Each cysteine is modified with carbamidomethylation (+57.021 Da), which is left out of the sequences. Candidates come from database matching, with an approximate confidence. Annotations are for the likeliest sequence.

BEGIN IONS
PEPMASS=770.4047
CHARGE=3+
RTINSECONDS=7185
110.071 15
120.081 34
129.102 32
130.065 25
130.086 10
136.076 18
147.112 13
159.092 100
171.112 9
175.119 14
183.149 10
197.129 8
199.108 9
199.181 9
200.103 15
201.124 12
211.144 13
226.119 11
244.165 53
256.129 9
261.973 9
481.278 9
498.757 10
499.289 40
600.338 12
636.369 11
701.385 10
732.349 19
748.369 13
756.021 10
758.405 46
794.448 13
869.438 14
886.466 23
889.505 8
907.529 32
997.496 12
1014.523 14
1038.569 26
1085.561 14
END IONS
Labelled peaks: 129.102 [y1-H2O], 130.086 [y1-NH3], 147.112 [y1], 159.092 [W immonium], 171.112 [internal GL], 183.149 [internal PL-CO], 199.108 [internal TP], 200.103 [internal AQ], 211.144 [internal PL], 226.119 [internal PQ], 244.165 [y2], 256.129 [internal TPG], 481.278 [y5-H2O], 498.757 [y10-H2O++], 499.289 [y5], 600.338 [y6], 636.369 [b6], 701.385 [y7], 758.405 [y8], 794.448 [b8], 869.438 [y9-NH3], 886.466 [y9], 907.529 [b9], 997.496 [y10-NH3], 1014.523 [y10], 1038.569 [b10], 1085.561 [y11]
Candidate peptides:
1) SPQPLLTGLMWAQQGTTPGTPK (99%)
Formula: C103H165N27O31S
Calculated mass: 2308.1886 Da
Error: +1.6 ppm
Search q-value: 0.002

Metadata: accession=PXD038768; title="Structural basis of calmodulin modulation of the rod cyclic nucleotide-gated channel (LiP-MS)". Origin (species): Bos taurus. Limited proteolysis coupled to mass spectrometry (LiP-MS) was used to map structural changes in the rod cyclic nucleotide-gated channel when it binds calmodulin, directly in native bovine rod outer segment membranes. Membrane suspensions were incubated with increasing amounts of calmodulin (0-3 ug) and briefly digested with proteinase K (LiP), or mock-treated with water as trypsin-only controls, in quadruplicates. Sample details: material: rod outer segment membranes. The peptides come from proteins digested with trypsin. Fragment spectra were generated by HCD and measured on Orbitrap Exploris 480.